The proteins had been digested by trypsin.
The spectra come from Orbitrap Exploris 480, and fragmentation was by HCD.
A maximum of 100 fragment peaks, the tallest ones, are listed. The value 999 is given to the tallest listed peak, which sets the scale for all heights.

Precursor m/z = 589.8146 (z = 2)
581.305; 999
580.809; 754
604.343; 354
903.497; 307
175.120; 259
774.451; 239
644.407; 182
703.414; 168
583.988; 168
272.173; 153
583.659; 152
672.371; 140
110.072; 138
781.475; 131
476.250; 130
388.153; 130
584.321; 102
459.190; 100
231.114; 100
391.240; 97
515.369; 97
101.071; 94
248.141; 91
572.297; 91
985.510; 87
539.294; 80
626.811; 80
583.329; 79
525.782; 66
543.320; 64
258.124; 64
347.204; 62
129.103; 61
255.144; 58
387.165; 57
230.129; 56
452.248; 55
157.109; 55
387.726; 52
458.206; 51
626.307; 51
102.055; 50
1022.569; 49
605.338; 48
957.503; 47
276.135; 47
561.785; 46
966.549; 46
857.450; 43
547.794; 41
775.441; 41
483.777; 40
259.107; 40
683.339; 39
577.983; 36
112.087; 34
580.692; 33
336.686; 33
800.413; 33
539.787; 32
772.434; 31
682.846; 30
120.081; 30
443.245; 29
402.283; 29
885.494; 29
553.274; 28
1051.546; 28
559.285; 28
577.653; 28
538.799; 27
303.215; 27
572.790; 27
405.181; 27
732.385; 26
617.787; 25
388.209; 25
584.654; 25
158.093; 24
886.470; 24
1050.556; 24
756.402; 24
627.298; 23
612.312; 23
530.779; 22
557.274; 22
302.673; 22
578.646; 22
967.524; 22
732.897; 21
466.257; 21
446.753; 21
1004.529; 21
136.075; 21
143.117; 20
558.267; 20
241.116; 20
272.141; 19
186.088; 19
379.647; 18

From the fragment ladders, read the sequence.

The precursor's neutral mass is 1177.615 Da, given m/z 589.8146 and charge 2+.

y series (read from the C-terminus; start 19.018, water plus a proton):
y1 175.120: +156.102 = R
y3 347.204: +172.084 = a gap that fits A + T (order open)
y4 476.250: +129.046 = E
y5 604.343: +128.093 = K
y6 703.414: +99.071 = V
y7 774.451: +71.037 = A
y8 903.497: +129.046 = E
y9 1050.556: +147.059 = F
From the final y ion to the whole peptide (MH+): 128.07 = Q

The b series goes from the N-terminus, and its starting value is a proton (1.007):
b2 276.135: +275.128 = a gap that fits F + Q, or K + M(+15.99) (order open)
b3 405.181: +129.046 = E

Reading, N- to C-terminus: QFEAVKE[172.084]R (unresolved stretches are given as masses).

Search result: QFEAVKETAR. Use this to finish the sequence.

TA weighs 172.085, for the gap of 172.084.
The peptide's calculated mass is 1177.609 Da.

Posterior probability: 99%
Explained peaks: {"581.31": "precursor-NH3 2+", "580.81": "precursor-H2O 2+", "604.34": "y5", "903.50": "y8", "175.12": "y1", "774.45": "y7", "703.41": "y6", "476.25": "y4", "388.15": "b3-NH3", "459.19": "b4-NH3", "101.07": "a1", "248.14": "a2", "525.78": "y9 2+", "258.12": "b2-H2O", "347.20": "y3", "387.17": "b3-H2O", "452.25": "y8 2+", "157.11": "y1-H2O", "387.73": "y7 2+", "458.21": "b4-H2O", "102.06": "imm E", "276.14": "b2", "259.11": "b2-NH3", "112.09": "imm R-NH3", "120.08": "imm F", "443.25": "y8-H2O 2+", "885.49": "y8-H2O", "405.18": "b3", "158.09": "y1-NH3", "886.47": "y8-NH3", "1050.56": "y9", "557.27": "b5-H2O", "302.67": "y5 2+"}